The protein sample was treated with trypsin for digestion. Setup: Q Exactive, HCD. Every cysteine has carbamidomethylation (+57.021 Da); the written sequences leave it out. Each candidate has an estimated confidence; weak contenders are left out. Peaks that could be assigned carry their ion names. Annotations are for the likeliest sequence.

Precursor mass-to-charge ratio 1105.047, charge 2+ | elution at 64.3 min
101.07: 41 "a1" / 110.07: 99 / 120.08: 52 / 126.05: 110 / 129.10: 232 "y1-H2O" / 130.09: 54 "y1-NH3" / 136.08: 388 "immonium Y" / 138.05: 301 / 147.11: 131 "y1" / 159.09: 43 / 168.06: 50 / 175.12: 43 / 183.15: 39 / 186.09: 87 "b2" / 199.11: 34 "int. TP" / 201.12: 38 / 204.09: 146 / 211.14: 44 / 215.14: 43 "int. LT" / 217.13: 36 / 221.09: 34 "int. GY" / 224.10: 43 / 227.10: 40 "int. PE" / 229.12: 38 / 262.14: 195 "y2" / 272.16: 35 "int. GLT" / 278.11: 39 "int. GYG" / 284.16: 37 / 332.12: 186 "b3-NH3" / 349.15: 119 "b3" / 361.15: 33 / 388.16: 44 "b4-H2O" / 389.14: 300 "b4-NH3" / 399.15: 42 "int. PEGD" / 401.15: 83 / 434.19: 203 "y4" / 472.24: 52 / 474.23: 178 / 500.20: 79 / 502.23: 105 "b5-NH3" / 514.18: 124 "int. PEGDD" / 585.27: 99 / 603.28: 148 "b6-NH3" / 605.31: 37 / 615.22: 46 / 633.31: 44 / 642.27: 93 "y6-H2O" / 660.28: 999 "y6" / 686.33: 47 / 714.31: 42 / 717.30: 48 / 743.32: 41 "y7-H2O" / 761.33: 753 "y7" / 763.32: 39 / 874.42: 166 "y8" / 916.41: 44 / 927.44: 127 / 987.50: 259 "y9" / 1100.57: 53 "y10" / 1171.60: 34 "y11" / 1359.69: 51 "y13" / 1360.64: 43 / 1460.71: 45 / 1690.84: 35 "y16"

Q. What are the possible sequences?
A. QGYGLTETTSAILITPEGDDK
Conf.: very high

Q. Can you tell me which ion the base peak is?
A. m/z 660.28, ion y6, the last 6 residues (PEGDDK), charge 1+.